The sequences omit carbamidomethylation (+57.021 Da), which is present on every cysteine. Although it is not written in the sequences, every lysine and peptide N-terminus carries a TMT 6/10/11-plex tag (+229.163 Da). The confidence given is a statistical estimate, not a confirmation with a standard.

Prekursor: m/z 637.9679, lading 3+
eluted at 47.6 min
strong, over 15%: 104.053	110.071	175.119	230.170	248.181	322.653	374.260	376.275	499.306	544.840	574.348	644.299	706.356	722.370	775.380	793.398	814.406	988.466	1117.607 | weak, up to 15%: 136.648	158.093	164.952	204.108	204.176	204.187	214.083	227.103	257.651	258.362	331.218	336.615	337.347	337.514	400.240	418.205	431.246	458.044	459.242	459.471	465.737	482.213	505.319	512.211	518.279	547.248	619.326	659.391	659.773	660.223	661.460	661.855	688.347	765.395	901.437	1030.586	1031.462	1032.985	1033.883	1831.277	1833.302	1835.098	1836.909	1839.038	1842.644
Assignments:
y1 +R: 175.119
y3 +QD: 418.205
y4 +E: 547.248
y5 +P: 644.299
y5++: 322.653
y7 +GL: 814.406
y8 +S: 901.437
y9 +S: 988.466
b2 +SN: 431.246
b3 +S: 518.279
b4 +T: 619.326
b5 +S: 706.356
b6 +S: 793.398
y1-NH3: 158.093
b5-H2O: 688.347
b6-H2O: 775.380
a6: 765.395
imm(M): 104.053
cleaved tag: 230.170
Hits:
#1 SNSTSSMSSGLPEQDR (prob. 0.99)
Molecular formula: C72[13C]4H127N22[15N]O32S; Precursor mass error: -1.3 ppm; Share of listed intensity explained: 39%; Protein: Tyrosine-protein kinase ABL2 (Abl2, Q4JIM5); Protein's organism: Mus musculus; Observed mass: 1910.882 Da; Stretches of unproven order: S1-N2, G10-L11, Q14-D15

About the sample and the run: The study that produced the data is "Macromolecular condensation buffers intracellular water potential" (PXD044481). The biological source of the sample is Mus musculus. Sample details: material: primary lung fibroblasts; tmt channels: control, hypoosmotic, hyperosmotic, low temperature, high temperature (duplicates) mixed in one run. Digestion: trypsin. Data were collected with HCD fragmentation on Q Exactive.